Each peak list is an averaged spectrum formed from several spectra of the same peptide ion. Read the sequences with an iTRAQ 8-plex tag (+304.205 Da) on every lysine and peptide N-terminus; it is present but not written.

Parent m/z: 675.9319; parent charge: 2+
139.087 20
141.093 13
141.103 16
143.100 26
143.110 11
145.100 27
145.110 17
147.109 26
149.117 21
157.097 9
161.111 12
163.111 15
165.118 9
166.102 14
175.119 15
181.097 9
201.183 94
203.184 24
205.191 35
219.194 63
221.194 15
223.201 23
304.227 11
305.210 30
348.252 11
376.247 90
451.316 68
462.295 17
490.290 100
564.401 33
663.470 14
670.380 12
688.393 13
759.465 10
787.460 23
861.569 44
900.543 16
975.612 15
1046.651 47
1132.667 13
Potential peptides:
1) ANPTVIK 99%
Elemental formula: C47[13C]14H107N15[15N]2O16; Theoretical neutral mass: 1349.8492 Da; Share of listed intensity explained: 46%; Protein: Methylglyoxal reductase DkgA (dkgA, Q46857); Stretches of unproven order: P3-T4
Explained peaks: y1 = 451.316, y2 = 564.401, y3 = 663.470, y5 = 861.569, y6 = 975.612, b1 = 376.247, b2 = 490.290, b4 = 688.393, b5 = 787.460, b6 = 900.543, b4-H2O = 670.380, a1 = 348.252, a2 = 462.295, a5 = 759.465, whole tag = 305.210

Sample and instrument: The sample was prepared from Escherichia coli. Fragmentation was carried out by HCD.